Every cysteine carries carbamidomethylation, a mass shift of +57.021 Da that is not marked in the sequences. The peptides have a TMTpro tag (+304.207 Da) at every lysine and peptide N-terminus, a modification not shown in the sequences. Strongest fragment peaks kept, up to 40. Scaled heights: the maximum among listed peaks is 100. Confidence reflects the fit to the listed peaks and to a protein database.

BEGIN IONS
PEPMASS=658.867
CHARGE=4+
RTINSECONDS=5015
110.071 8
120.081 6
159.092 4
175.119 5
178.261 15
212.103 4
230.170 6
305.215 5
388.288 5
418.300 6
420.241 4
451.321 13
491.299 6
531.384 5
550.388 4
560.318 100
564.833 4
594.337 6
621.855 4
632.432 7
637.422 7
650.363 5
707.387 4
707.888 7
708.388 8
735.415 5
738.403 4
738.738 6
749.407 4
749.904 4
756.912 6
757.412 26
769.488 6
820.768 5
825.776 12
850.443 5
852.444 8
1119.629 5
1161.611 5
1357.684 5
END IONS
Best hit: DGFIDKNDLRDTFAALGR 90%
Mods: only the fixed ones
Molecular formula: C104[13C]14H188N28[15N]4O35
Bonds covered: 6 of 17
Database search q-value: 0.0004
Protein match: Myosin regulatory light chain 2, ventricular/cardiac muscle isoform (Myl2, P51667)
Measured neutral mass: 2631.439 Da
Order not shown by the fragments: G2-D5, K6-D8, L9-R10, T12-G17
What each peak is: 120.081 -> immonium F | 175.119 -> y1 | 305.215 -> cleaved tag | 420.241 -> b1 | 560.318 -> y10++ | 594.337 -> y13+++ | 735.415 -> y7 | 738.403 -> y17+++ | 738.738 -> y17+++ isotope | 757.412 -> b8++ | 850.443 -> y8 | 852.444 -> b5 | 1119.629 -> y10

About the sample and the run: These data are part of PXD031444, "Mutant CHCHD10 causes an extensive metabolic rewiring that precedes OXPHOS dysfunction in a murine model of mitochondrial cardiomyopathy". In terms of species, the sample is from Mus musculus. Recorded for this sample: material: heart. Proteins were cut into peptides with trypsin. Recorded with HCD fragmentation (instrument: Orbitrap Fusion Lumos).